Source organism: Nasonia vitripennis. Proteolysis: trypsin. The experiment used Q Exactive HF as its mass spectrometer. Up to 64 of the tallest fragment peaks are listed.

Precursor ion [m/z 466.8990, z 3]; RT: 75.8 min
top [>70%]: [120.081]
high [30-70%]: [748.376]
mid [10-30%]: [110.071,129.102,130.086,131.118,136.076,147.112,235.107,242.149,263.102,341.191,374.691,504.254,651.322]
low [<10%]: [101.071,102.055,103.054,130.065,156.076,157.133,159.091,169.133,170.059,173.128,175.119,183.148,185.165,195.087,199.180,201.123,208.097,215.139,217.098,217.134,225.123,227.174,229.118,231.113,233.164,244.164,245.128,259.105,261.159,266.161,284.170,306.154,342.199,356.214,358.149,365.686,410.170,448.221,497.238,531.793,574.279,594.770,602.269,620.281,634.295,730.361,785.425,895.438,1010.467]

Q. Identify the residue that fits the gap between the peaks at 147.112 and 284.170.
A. Subtraction gives 137.058, which matches the residue mass of histidine (H) (137.059).

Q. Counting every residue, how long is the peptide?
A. The peptide is 11 residues long.

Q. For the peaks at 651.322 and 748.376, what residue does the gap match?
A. A gap of 97.054 fits proline (P), residue mass 97.053.

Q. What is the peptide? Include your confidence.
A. LQFDFPFYGHK (0.99)

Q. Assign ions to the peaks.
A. 147.112 [y1], 284.170 [y2], 341.191 [y3], 374.691 [y6(2+)], 448.221 [y7(2+)], 1010.467 [y8], 242.149 [b2], 504.254 [b4], 651.322 [b5], 748.376 [b6], 895.438 [b7], 129.102 [y1-H2O], 130.086 [y1-NH3], 266.161 [y2-H2O], 225.123 [b2-NH3], 634.295 [b5-NH3], 730.361 [b6-H2O], 195.087 [internal GH], 217.134 [internal FP-CO], 235.107 [internal FD-CO], 245.128 [internal FP], 263.102 [internal FD], 358.149 [internal YGH], 410.170 [internal FDF], 602.269 [internal PFYGH], 101.071 [immonium Q], 110.071 [immonium H], 120.081 [immonium F], 136.076 [immonium Y]